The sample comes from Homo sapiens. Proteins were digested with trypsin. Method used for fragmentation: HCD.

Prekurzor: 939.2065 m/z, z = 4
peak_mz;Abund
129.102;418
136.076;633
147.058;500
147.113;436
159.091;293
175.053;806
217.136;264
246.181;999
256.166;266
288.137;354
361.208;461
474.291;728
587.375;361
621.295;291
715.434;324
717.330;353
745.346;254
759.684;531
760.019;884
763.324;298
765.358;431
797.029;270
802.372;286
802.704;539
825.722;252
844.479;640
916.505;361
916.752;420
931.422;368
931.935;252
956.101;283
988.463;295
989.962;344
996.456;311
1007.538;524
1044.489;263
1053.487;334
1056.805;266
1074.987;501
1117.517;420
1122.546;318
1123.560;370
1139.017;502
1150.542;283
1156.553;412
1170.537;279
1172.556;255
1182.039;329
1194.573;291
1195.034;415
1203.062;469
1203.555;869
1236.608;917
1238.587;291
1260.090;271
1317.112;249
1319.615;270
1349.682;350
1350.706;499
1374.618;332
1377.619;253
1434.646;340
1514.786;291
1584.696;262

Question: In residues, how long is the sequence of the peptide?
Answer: The peptide has 30 residues.

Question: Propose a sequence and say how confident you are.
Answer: [+43.0058]-MLTDKEREMAEIRDQMQQQLNDYEQLLDVK
Match probability: 0.99

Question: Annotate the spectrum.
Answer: 129.102 [y1-H2O], 136.076 [Y immonium], 147.058 [a1], 147.113 [y1], 175.053 [b1], 246.181 [y2], 288.137 [b2], 361.208 [y3], 474.291 [y4], 587.375 [y5], 715.434 [y6], 759.684 [b18^3+], 760.019 [b18^3+ isotope], 802.372 [b19^3+], 802.704 [b19^3+ isotope], 844.479 [y7], 1007.538 [y8], 1074.987 [b17^2+], 1139.017 [b18^2+], 1203.062 [b19^2+], 1203.555 [b19^2+ isotope], 1236.608 [y10], 1349.682 [y11], 1377.619 [b11]

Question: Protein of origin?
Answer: Lamin-B1 (LMNB1, P20700), residues 338 to 367.